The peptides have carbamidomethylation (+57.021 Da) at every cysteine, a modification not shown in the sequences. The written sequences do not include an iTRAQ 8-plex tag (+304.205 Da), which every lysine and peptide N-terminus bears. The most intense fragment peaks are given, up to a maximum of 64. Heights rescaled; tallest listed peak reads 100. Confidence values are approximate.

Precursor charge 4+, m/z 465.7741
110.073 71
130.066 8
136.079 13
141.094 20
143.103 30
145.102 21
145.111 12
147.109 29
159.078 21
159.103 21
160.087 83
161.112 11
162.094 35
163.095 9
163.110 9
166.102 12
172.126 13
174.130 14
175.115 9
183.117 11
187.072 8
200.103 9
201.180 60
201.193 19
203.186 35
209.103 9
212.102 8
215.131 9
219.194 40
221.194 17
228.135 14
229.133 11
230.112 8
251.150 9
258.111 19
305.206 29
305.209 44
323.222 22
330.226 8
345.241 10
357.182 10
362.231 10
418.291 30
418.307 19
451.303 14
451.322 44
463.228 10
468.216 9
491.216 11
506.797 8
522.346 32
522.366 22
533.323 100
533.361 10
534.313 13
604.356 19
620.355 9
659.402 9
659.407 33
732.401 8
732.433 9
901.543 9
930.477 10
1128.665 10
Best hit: LDAQVQELHAK - 99%
Mods: only the fixed ones
Formula: C68[13C]14H138N22[15N]2O24
Precursor mass error: -2.9 ppm
Share of listed intensity explained: 32%
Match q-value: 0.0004
Neutral mass: 1859.067 Da
What each peak is: 451.322 y1 | 522.346 y2 | 659.407 y3 | 901.543 y5 | 1128.665 y7 | 418.291 b1 | 533.323 b2 | 604.356 b3 | 732.433 b4 | 506.797 y6-17(2+) | 620.355 y8-17(2+) | 110.073 immonium H | 305.209 cleaved tag

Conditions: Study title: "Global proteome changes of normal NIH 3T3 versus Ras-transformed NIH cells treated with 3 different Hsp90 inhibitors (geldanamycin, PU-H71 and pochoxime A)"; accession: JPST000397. Origin (species): Mus musculus. The sample: material: cultured fibroblast cells; time: 24 h treatment; medium: DMEM with 10% fetal bovine serum; mixed in run: normal NIH-3T3 and Ras-transformed NIH-3T3 cells treated with vehicle (DMSO), geldanamycin, PU-H71 or pochoxime A. Protease used: trypsin. Acquisition was done on TripleTOF 5600.